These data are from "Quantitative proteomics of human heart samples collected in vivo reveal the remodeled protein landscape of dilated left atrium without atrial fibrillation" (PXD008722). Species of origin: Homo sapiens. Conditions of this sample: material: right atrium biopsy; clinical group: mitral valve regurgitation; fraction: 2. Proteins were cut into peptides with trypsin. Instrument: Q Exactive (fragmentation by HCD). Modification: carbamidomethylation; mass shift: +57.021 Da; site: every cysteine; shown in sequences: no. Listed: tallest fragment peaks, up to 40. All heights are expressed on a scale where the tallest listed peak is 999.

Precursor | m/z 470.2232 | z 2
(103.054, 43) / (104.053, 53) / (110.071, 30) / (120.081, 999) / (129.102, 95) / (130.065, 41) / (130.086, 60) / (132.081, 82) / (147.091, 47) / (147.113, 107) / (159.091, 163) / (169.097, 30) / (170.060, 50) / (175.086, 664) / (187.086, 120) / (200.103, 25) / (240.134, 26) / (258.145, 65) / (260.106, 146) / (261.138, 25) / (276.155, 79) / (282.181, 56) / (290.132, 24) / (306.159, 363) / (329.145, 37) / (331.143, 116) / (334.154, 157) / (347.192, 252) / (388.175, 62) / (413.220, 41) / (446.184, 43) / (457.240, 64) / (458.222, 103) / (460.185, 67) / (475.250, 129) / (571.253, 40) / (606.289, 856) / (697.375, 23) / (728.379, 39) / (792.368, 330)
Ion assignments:
147.11 y_1 +K
276.16 y_2 +E
347.19 y_3 +A
475.25 y_4 +Q
606.29 y_5 +M
792.37 y_6 +W
334.15 b_2 +FW
129.10 y_1-H2O
130.09 y_1-NH3
258.15 y_2-H2O
457.24 y_4-H2O
458.22 y_4-NH3
388.18 y_6-NH3++
306.16 a_2
200.10 int. QA
260.11 int. MQ
329.15 int. QAE
331.14 int. MQA
446.18 int. WMQ
460.19 int. MQAE
104.05 imm. M
120.08 imm. F
159.09 imm. W
Peptide matches:
  FWMQAEK (prob. 99%)
Modified residues: none | Elemental formula: C44H62N10O11S | Monoisotopic mass: 938.4320 Da | Protein match: Myomesin-1 (MYOM1, P52179) | Location: 1262-1268 | Species: Homo sapiens | Observed mass: 938.432 Da | Stretches of unproven order: none